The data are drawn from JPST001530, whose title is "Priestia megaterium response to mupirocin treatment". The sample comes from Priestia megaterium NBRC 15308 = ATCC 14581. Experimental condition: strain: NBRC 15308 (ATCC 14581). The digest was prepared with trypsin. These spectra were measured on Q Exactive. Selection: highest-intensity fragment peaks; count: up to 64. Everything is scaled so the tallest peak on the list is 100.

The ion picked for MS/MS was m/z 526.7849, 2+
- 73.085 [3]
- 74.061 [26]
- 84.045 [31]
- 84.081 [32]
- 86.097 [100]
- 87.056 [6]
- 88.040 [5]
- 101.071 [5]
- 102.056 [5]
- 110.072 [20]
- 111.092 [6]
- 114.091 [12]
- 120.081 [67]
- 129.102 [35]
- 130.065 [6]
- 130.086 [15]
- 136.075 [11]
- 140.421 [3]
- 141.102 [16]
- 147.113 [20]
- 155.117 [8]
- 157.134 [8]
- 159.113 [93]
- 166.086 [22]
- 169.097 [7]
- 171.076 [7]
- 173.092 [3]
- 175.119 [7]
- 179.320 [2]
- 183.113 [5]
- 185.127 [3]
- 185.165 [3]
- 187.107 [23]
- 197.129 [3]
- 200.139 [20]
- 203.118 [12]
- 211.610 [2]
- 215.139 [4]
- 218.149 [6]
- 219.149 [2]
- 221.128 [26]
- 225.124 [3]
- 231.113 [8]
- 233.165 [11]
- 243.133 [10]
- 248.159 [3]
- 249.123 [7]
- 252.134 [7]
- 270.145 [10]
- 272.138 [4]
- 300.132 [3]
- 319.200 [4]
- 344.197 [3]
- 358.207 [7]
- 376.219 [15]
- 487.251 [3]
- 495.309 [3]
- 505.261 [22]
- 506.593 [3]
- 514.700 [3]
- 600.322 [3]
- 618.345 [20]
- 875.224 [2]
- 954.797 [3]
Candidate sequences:
1. VSTFIEGTAK | 99%
Chemical formula: C47H77N11O16
Precursor mass error: +0.3 ppm
Matched intensity: 74%
Backbone bonds with an ion: 7 of 9
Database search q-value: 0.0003
Organism: Priestia megaterium
Explained peaks: T immonium (74.061), E-H2O immonium (84.045), K-NH3 immonium (84.081), L/I immonium (86.097), E immonium (102.056), F immonium (120.081), y1-H2O (129.102), y1-NH3 (130.086), y1 (147.113), a2 (159.113), b2-H2O (169.097), internal TA (173.092), b2 (187.107), y2-H2O (200.139), internal IE-CO (215.139), y2 (218.149), internal TF-CO (221.128), internal IE-H2O (225.124), internal TF-H2O (231.113), internal IE (243.133), internal TF (249.123), b3-H2O (270.145), y3 (319.200), y4-H2O (358.207), y4 (376.219), y5-H2O (487.251), y5 (505.261), y6 (618.345)